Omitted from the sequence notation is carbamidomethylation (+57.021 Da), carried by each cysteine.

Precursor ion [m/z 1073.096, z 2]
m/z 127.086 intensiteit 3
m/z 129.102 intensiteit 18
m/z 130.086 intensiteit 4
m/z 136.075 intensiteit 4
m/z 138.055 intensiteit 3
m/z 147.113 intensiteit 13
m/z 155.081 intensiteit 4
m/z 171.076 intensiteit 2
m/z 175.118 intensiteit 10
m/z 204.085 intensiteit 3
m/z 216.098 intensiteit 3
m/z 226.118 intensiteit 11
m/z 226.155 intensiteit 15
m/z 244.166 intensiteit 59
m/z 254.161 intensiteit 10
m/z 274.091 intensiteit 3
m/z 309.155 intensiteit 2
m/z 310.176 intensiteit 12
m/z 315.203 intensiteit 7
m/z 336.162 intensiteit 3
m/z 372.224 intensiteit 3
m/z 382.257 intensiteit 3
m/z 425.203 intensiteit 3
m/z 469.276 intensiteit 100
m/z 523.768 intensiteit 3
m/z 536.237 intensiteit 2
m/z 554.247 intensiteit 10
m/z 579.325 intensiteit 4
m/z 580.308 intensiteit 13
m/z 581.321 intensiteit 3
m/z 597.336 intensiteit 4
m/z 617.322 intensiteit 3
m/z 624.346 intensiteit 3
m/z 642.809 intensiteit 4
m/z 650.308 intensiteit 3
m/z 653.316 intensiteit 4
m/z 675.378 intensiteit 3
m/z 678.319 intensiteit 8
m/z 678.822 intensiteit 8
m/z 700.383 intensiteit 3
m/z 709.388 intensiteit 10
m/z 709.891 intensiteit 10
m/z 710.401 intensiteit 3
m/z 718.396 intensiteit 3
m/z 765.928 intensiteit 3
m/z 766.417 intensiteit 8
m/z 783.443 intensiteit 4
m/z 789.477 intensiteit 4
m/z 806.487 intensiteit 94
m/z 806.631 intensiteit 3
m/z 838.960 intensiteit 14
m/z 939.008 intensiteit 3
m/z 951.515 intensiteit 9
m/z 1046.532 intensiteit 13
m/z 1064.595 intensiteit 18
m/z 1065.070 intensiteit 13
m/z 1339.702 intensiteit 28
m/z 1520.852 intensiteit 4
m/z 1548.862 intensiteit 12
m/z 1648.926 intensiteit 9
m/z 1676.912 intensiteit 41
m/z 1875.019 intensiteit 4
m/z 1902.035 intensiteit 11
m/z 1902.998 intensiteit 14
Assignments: 147.113 (y_1 +K), 244.166 (y_2 +P), 315.203 (y_3 +A), 372.224 (y_4 +G), 469.276 (y_5 +P), 597.336 (y_6 +Q), 1339.702 (y_13), 254.161 (b_2 +RP), 382.257 (b_3 +K), 806.487 (b_7), 624.346 (b_11++), 718.396 (b_13++ +TS), 1548.862 (b_14 +I), 1676.912 (b_15 +Q), 838.960 (b_15++), 1902.035 (b_18 +PGA), 951.515 (b_18++), 129.102 (y_1-H2O), 130.086 (y_1-NH3), 226.155 (y_2-H2O), 580.308 (y_6-NH3), 1875.019 (y_18-NH3), 709.388 (b_13-H2O++), 765.928 (b_14-H2O++), 766.417 (b_14-NH3++), 1520.852 (a_14), 1648.926 (a_15), 127.086 (internal-PG-CO), 155.081 (internal-PG), 226.118 (internal-QP), 709.891 (b_13-H2O++ isotope)
Peptide: RPKPLVDPACITSIQPGAPK, 0.99
PTMs: only the fixed ones
Molecular formula: C95H161N27O27S
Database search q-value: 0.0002
Protein match: Serine/threonine-protein kinase PAK 4 (PAK4, O96013)
Protein's organism: Homo sapiens

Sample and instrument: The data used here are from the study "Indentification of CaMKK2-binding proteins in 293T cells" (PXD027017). Material from Homo sapiens was analysed. Flag immunoprecipitation from 293T cells overexpressing Flag-EV or Flag-CaMKK2; SDS-PAGE separation, in-gel digestion, peptide extraction; LC-MS/MS on Q Exactive; Proteome Discoverer 2.1. Sample conditions: strain: HEK293T; material: cells; genotype: Flag empty vector; treatment: pull-down control (Flag empty vector); extract: anti-Flag immunoprecipitate. Cleavage enzyme: trypsin. Fragmentation was carried out by HCD, with Q Exactive as the instrument.